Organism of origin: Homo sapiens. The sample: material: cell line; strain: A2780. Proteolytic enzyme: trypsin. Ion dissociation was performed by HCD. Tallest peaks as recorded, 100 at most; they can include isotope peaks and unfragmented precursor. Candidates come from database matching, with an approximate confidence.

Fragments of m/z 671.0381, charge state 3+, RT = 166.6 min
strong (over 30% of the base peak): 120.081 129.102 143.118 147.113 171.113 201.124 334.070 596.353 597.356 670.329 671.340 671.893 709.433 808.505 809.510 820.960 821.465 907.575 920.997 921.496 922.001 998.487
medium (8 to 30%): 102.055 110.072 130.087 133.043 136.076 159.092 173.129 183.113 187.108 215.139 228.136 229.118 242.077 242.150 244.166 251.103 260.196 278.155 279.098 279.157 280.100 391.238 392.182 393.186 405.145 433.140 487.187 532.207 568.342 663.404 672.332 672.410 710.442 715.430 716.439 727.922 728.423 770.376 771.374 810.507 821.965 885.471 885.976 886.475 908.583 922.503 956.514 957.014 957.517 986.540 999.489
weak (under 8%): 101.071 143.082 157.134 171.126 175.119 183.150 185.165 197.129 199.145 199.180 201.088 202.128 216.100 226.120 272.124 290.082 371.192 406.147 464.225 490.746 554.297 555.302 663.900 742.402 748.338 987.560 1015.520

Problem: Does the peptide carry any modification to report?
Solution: Modifications to report: none.

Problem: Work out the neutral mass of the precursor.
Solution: Result 2010.092 Da; calc: (m/z − 1.00728) × 3.

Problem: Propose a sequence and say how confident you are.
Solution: VAAEWEVQNRIPSGTILK [99%]

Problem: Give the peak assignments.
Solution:
| m/z | ion |
|---|---|
| 101.071 | immonium Q |
| 102.055 | immonium E |
| 129.102 | y1-H2O |
| 130.087 | y1-NH3 |
| 143.118 | a2 |
| 147.113 | y1 |
| 159.092 | immonium W |
| 171.113 | b2 |
| 242.150 | b3 |
| 260.196 | y2 |
| 272.124 | internal-AAE |
| 371.192 | b4 |
| 663.404 | y12^2+ |
| 663.900 | y12^2+ isotope |
| 715.430 | y7 |
| 716.439 | y7 isotope |
| 727.922 | y13^2+ |
| 728.423 | y13^2+ isotope |
| 820.960 | y14^2+ |
| 821.465 | y14^2+ isotope |
| 821.965 | y14^2+ 2nd isotope |
| 885.471 | y15^2+ |
| 885.976 | y15^2+ isotope |
| 886.475 | y15^2+ 2nd isotope |
| 920.997 | y16^2+ |
| 921.496 | y16^2+ isotope |
| 922.001 | y16^2+ 2nd isotope |
| 922.503 | y16^2+ 3rd isotope |
| 956.514 | y17^2+ |
| 957.014 | y17^2+ isotope |
| 957.517 | y17^2+ 2nd isotope |

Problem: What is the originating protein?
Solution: Acyl-CoA dehydrogenase family member 10 (ACAD10, Q6JQN1), residues 60 to 77.

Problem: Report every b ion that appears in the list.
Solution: b2, b3 and b4.